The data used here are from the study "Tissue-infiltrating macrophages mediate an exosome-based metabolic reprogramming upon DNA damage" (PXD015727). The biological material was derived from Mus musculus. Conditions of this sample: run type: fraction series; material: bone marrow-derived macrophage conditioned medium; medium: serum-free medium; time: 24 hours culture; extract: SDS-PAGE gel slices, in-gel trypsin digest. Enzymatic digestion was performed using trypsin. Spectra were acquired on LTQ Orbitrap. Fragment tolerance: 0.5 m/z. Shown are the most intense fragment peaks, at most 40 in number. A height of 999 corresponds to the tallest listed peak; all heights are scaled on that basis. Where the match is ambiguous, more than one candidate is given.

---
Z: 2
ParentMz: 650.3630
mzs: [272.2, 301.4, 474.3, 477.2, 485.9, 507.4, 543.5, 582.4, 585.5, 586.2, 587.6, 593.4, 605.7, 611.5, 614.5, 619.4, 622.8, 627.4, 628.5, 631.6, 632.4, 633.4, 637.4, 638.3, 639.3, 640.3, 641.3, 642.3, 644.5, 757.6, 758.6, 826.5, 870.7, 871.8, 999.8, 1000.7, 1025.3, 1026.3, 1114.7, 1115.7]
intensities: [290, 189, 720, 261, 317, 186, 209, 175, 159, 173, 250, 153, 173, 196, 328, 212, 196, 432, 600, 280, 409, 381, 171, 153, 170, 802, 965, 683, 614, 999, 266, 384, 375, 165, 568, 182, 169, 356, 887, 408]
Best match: [+57.0215]-KDEILGIANNR, 75%
Measured neutral mass: 1298.711 Da
Labelled peaks: 474.3 = y4; 587.6 = y5; 644.5 = y6; 757.6 = y7; 870.7 = y8; 999.8 = y9; 1114.7 = y10; 301.4 = b2; 543.5 = b4; 826.5 = b7; 641.3 = prec-18(2+); 758.6 = y7 isotope; 871.8 = y8 isotope; 1000.7 = y9 isotope; 1115.7 = y10 isotope